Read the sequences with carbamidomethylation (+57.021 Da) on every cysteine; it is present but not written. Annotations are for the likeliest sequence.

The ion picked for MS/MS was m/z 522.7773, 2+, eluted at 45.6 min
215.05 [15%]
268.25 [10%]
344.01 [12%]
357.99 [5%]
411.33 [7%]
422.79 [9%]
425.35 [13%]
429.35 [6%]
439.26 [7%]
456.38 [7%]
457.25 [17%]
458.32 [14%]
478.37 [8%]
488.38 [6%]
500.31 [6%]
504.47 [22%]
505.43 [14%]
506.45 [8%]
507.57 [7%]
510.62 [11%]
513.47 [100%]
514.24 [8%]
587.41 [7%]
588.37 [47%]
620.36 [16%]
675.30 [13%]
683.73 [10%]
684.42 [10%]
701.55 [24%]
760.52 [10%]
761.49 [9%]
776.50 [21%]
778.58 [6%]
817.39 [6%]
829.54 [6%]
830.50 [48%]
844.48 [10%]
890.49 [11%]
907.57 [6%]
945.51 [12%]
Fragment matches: b2 (215.05), y4 (425.35), a4 (429.35), b4-H2O (439.26), b4 (457.25), p-H2O²⁺ (513.47), y5 (588.37), b5 (620.36), y6-NH3 (684.42), y6 (701.55), y7 (830.50), b8 (890.49), y8 (945.51)
Proposed peptide: VDELYQAAK(+8.01) (99%)
Calculated monoisotopic mass: 1043.5379 Da
Matched intensity: 56%
Stretches of unproven order: Q6-A8

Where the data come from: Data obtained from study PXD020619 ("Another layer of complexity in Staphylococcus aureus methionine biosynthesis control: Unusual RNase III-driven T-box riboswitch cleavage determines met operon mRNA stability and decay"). Organism: Staphylococcus aureus subsp. aureus str. Newman. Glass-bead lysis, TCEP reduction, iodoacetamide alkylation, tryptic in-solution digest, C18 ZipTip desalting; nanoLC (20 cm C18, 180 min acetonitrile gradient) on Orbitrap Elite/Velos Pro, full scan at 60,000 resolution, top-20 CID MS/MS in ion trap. Digestion of the proteins employed trypsin. The spectra were recorded with CID fragmentation. The fragment scans are low resolution (about ±0.5 m/z).